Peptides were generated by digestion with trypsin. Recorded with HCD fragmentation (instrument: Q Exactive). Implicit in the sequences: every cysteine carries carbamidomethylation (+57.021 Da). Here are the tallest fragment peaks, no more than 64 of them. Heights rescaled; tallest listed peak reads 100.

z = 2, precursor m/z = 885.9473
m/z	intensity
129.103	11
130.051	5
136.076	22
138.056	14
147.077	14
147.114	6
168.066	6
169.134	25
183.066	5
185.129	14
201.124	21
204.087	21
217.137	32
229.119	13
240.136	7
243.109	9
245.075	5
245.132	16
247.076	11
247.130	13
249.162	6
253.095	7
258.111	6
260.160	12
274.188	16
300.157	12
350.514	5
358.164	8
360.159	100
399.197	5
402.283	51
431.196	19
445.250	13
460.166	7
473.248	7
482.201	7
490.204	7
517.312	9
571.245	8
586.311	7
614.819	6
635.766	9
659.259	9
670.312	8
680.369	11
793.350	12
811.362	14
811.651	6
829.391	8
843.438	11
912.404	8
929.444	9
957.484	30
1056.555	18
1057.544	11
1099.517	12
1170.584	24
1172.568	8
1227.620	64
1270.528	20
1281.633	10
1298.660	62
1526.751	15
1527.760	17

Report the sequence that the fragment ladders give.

The precursor ion (m/z 885.9473, charge 2+) has a neutral mass of 1769.880 Da.

y fragments, read from the C-terminus, starting with one water and one proton (19.018):
y1 147.114: +128.096 = K
y3 402.283: +255.169 = a gap (could be R + V, in either order)
y4 517.312: +115.029 = D
y5 680.369: +163.057 = Y
y6 843.438: +163.069 = Y
y7 957.484: +114.046 = N
y8 1056.555: +99.071 = V
y9 1170.584: +114.029 = N
y10 1227.620: +57.036 = G
y11 1298.660: +71.040 = A
From the last y ion to the intact peptide (MH+): 472.23 = an unassigned stretch

The b ions, taken from the N-terminus, build up from a proton (1.007):
b2 245.132: +244.125 = a gap (could be F + P, or L/I + M, in either order)
b3 360.159: +115.027 = D
b4 473.248: +113.089 = L/I

What the steps support is <244.125>DLAGNVNYYD<255.169>K; they leave the rest open. Mass does not tell L from I, so L stands for either.

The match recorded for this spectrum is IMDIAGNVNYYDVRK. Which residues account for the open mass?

IM weighs 244.125, for the gap of 244.125.
VR weighs 255.170, for the gap of 255.169.
Calculated mass 1769.877 Da; observed 1769.880 Da.

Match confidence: firm
Annotated peaks: [(129.10, "y1-H2O"), (136.08, "Y immonium"), (147.11, "y1"), (185.13, "int(IA)"), (201.12, "int(DI-CO)"), (217.14, "a2"), (229.12, "int(DI)"), (243.11, "int(AGN)"), (245.13, "b2"), (247.08, "int(MD)"), (300.16, "int(DIA)"), (360.16, "b3"), (402.28, "y3"), (431.20, "int(MDIA)"), (445.25, "a4"), (473.25, "b4"), (517.31, "y4"), (680.37, "y5"), (829.39, "y14++"), (843.44, "y6"), (957.48, "y7"), (1056.56, "y8"), (1170.58, "y9"), (1227.62, "y10"), (1281.63, "y11-NH3"), (1298.66, "y11"), (1526.75, "y13"), (1527.76, "y13 iso1")]